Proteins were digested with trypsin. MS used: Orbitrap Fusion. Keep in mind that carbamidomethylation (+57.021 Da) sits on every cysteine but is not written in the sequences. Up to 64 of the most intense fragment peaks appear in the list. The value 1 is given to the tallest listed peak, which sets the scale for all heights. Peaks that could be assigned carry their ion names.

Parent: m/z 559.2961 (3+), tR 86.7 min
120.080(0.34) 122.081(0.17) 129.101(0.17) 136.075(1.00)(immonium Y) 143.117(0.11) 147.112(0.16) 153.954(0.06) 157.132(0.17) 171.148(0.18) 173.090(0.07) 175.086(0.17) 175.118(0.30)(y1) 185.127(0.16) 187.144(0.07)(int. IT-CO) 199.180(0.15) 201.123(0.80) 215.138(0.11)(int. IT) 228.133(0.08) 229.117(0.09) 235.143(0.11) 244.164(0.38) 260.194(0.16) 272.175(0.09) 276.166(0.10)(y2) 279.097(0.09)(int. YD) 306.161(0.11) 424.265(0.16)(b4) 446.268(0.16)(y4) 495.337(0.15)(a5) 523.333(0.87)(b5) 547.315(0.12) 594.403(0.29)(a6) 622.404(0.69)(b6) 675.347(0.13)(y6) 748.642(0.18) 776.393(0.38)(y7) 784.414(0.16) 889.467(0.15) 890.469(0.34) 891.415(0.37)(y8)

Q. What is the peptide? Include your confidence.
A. RGPLVVYDTDNGITR
How sure: 0.99

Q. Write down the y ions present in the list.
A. y1, y2, y4, y6, y7 and y8.

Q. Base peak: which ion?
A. m/z: 136.075 | Ion: immonium Y | Description: the immonium ion of tyrosine

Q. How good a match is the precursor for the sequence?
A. m/z (calc) = 559.2969; error = -1.5 ppm.